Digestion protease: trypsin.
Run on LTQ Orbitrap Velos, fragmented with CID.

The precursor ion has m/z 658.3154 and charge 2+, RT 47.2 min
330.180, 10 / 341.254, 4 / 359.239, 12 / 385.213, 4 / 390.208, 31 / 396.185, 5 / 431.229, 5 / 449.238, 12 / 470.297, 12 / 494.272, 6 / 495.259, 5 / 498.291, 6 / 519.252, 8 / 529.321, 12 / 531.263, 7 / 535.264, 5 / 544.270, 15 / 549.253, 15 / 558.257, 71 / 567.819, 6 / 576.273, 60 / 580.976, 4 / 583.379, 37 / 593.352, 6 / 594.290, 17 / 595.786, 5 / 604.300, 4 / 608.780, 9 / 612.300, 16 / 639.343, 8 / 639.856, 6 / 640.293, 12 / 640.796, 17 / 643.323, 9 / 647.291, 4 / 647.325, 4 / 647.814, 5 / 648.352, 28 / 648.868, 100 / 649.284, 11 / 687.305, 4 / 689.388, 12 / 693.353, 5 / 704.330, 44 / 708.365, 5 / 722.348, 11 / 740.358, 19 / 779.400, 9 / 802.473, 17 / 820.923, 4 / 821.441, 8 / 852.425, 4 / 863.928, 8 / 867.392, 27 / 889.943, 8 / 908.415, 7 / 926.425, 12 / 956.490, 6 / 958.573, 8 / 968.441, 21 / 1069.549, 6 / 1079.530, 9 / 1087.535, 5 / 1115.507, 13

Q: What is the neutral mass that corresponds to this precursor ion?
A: First m/z − 1.00728, then × 2: 1314.616 Da.

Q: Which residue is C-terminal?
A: Arginine [R].

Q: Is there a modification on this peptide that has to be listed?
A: Modifications to report: none.

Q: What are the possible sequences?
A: VTFTYQGESQR - 0.99

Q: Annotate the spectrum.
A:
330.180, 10 b(3)-H2O+ / 341.254, 4 ? / 359.239, 12 ? / 385.213, 4 ? / 390.208, 31 y(3)+ / 396.185, 5 ? / 431.229, 5 b(4)-H2O+ / 449.238, 12 b(4)+ / 470.297, 12 ? / 494.272, 6 ? / 495.259, 5 ? / 498.291, 6 ? / 519.252, 8 y(4)+ / 529.321, 12 ? / 531.263, 7 ? / 535.264, 5 ? / 544.270, 15 ? / 549.253, 15 y(9)-H2O++ / 558.257, 71 y(9)++ / 567.819, 6 ? / 576.273, 60 y(5)+ / 580.976, 4 ? / 583.379, 37 ? / 593.352, 6 ? / 594.290, 17 b(5)-H2O+ / 595.786, 5 ? / 604.300, 4 ? / 608.780, 9 y(10)++ / 612.300, 16 b(5)+ / 639.343, 8 ? / 639.856, 6 ? / 640.293, 12 ? / 640.796, 17 ? / 643.323, 9 ? / 647.291, 4 ? / 647.325, 4 ? / 647.814, 5 ? / 648.352, 28 ? / 648.868, 100 ? / 649.284, 11 ? / 687.305, 4 y(6)-NH3+ / 689.388, 12 ? / 693.353, 5 ? / 704.330, 44 y(6)+ / 708.365, 5 ? / 722.348, 11 b(6)-H2O+ / 740.358, 19 b(6)+ / 779.400, 9 ? / 802.473, 17 ? / 820.923, 4 ? / 821.441, 8 ? / 852.425, 4 ? / 863.928, 8 ? / 867.392, 27 y(7)+ / 889.943, 8 ? / 908.415, 7 b(8)-H2O+ / 926.425, 12 b(8)+ / 956.490, 6 ? / 958.573, 8 ? / 968.441, 21 y(8)+ / 1069.549, 6 ? / 1079.530, 9 ? / 1087.535, 5 ? / 1115.507, 13 y(9)+